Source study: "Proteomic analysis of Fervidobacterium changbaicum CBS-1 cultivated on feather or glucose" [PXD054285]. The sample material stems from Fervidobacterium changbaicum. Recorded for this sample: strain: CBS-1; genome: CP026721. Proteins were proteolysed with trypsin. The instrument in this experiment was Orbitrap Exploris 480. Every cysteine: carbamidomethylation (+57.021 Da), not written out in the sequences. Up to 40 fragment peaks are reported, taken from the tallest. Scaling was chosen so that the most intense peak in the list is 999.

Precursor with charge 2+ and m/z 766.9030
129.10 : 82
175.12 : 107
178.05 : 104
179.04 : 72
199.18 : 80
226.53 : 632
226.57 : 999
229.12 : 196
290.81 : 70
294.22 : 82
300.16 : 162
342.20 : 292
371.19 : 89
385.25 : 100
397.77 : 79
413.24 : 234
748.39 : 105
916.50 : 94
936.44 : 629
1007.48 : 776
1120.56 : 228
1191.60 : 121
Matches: {"IDLAIAGMTITEER": "high, 99%"}
Mods: none
Formula: C65H113N17O23S
Theoretical neutral mass: 1531.7916 Da
Error: -0.1 ppm
Explained intensity: 53%
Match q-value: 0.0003
Source protein: Basic amino acid ABC transporter substrate-binding protein (CBS1_03555, A0ABX5QR36)
Measured neutral mass: 1531.791 Da
Order taken from the database: I1-D2, G7-E13
Labelled peaks: y_1 = 175.12; b_2 = 229.12; internal DLA = 300.16; b_3 = 342.20; a_4 = 385.25; b_4 = 413.24; y_8 = 936.44; y_9 = 1007.48; y_10 = 1120.56; y_11 = 1191.60